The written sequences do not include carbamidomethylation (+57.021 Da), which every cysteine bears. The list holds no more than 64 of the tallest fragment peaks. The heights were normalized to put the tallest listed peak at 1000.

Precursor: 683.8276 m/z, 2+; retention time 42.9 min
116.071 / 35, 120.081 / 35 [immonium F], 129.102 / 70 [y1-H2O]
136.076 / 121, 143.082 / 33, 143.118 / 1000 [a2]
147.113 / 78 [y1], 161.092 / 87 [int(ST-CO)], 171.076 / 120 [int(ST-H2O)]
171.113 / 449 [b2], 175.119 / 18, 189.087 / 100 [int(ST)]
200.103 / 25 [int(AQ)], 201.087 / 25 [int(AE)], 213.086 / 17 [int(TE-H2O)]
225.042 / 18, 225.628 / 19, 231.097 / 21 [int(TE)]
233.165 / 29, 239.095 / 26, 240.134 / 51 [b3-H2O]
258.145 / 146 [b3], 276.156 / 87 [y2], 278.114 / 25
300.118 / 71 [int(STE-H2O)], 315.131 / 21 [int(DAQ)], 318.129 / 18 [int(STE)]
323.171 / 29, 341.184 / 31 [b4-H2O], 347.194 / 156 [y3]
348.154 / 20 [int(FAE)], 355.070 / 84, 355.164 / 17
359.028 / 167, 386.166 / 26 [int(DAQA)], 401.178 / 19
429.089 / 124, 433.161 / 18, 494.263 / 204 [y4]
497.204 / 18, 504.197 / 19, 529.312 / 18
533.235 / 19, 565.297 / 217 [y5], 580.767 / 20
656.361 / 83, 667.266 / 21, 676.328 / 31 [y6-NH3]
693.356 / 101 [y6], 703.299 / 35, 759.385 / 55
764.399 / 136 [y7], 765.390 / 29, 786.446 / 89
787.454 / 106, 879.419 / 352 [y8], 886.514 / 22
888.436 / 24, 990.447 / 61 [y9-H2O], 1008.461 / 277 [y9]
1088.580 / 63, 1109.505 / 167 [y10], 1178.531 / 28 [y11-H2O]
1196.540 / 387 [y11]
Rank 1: AVSTEDAQAFAEK 99%
Modifications: none | Chemical formula: C58H91N15O23 | Calculated monoisotopic mass: 1365.6412 Da

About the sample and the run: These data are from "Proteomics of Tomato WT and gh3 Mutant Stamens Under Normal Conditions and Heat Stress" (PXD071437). This sample is of Solanum lycopersicum origin. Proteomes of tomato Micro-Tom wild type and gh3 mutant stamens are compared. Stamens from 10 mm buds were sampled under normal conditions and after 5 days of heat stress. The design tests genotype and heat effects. Stamens ground, lysed in SDT buffer, FASP tryptic digestion, nano-UPLC coupled to Q Exactive Plus orbitrap mass spectrometer. Sample conditions: strain: Micro-Tom; material: stamens from 10 mm floral buds. The peptides result from digestion with trypsin.